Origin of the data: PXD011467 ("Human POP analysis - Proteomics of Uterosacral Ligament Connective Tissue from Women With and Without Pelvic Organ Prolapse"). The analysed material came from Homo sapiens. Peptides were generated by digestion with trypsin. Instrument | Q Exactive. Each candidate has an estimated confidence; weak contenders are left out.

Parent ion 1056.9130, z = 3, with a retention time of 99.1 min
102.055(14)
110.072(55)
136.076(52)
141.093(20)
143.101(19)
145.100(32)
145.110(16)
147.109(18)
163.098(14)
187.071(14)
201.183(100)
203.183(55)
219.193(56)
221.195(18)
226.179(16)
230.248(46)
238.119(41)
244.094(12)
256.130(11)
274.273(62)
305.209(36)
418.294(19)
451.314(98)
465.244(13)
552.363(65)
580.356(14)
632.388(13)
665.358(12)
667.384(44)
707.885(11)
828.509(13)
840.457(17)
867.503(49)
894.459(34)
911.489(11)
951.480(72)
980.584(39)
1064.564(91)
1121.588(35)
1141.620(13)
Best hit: [iTRAQ8plex]-C[Carbamidomethyl]TVTGAGIGPTIQIGEETVITVDTK[iTRAQ8plex] 90%
Theoretical neutral mass: 3167.7209 Da | Matched intensity: 49% | Bonds covered: 11 of 24 | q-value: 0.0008 | From protein: Isoform 2 of Filamin-A (FLNA, P21333-2) | Order not fixed by the main ion series: T2-V3, T4-A6, P10-V19, T21-V22
Fragment ions:
102.055(14) <imm. E>
110.072(55) <n/a>
136.076(52) <n/a>
141.093(20) <n/a>
143.101(19) <n/a>
145.100(32) <n/a>
145.110(16) <n/a>
147.109(18) <n/a>
163.098(14) <n/a>
187.071(14) <internal GE>
201.183(100) <n/a>
203.183(55) <n/a>
219.193(56) <n/a>
221.195(18) <n/a>
226.179(16) <n/a>
230.248(46) <n/a>
238.119(41) <internal GPT-H2O>
244.094(12) <n/a>
256.130(11) <internal GPT>
274.273(62) <n/a>
305.209(36) <intact tag>
418.294(19) <n/a>
451.314(98) <y1>
465.244(13) <b1>
552.363(65) <y2>
580.356(14) <n/a>
632.388(13) <n/a>
665.358(12) <b3>
667.384(44) <y3>
707.885(11) <n/a>
828.509(13) <n/a>
840.457(17) <n/a>
867.503(49) <y5>
894.459(34) <b6>
911.489(11) <n/a>
951.480(72) <b7>
980.584(39) <y6>
1064.564(91) <b8>
1121.588(35) <b9>
1141.620(13) <n/a>